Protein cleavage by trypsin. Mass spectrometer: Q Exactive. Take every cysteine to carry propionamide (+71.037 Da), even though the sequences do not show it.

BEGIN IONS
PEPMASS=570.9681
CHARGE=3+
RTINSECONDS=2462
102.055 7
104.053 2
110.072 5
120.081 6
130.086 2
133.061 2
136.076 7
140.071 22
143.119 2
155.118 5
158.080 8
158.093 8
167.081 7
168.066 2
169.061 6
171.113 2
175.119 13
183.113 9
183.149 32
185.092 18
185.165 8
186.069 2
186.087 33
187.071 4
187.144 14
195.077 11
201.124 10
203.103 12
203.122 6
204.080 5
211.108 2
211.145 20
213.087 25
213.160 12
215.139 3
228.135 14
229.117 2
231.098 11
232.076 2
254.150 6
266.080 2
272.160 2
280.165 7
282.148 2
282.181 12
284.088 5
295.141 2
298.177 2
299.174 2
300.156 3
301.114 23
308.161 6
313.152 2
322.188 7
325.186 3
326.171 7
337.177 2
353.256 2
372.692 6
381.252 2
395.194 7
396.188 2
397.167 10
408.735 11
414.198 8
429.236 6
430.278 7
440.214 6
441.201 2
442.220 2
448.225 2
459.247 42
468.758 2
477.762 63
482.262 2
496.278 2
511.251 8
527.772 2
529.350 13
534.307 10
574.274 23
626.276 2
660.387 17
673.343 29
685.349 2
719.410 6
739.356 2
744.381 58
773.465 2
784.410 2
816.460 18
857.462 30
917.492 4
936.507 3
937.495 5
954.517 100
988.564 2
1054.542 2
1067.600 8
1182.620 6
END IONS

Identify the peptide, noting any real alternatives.
ETLNADLPLAVDHFR (confidence 0.99)

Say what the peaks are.
175.119 (y1), 322.188 (y2), 459.247 (y3), 574.274 (y4), 673.343 (y5), 337.177 (y5^2), 744.381 (y6), 372.692 (y6^2), 857.462 (y7), 429.236 (y7^2), 954.517 (y8), 477.762 (y8^2), 1067.600 (y9), 534.307 (y9^2), 1182.620 (y10), 231.098 (b2), 158.093 (y1-NH3), 442.220 (y3-NH3), 936.507 (y8-H2O), 937.495 (y8-NH3), 468.758 (y8-H2O^2), 213.087 (b2-H2O), 326.171 (b3-H2O), 440.214 (b4-H2O), 441.201 (b4-NH3), 511.251 (b5-H2O), 626.276 (b6-H2O), 739.356 (b7-H2O), 102.055 (a1), 203.103 (a2), 143.119 (internal AV-CO), 171.113 (internal AV), 183.149 (internal LP-CO), 186.087 (internal NA), 187.071 (internal AD), 187.144 (internal TL-CO), 201.124 (internal DL-CO), 211.145 (internal LP), 215.139 (internal TL), 228.135 (internal LN), 229.117 (internal DL), 282.181 (internal PLA), 299.174 (internal LNA), 300.156 (internal ADL), 301.114 (internal NAD), 381.252 (internal PLAV), 414.198 (internal LNAD), 496.278 (internal PLAVD), 110.072 (imm(H)), 120.081 (imm(F))

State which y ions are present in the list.
y1, y2, y3, y4, y5, y6, y7, y8, y9 and y10.

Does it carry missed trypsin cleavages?
None.

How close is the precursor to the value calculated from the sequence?
Using the theoretical m/z of 570.9652, one obtains an error of +5.1 ppm.

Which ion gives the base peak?
The ion observed at m/z 954.517 is y8. It represents the last 8 residues (PLAVDHFR), charge 1+.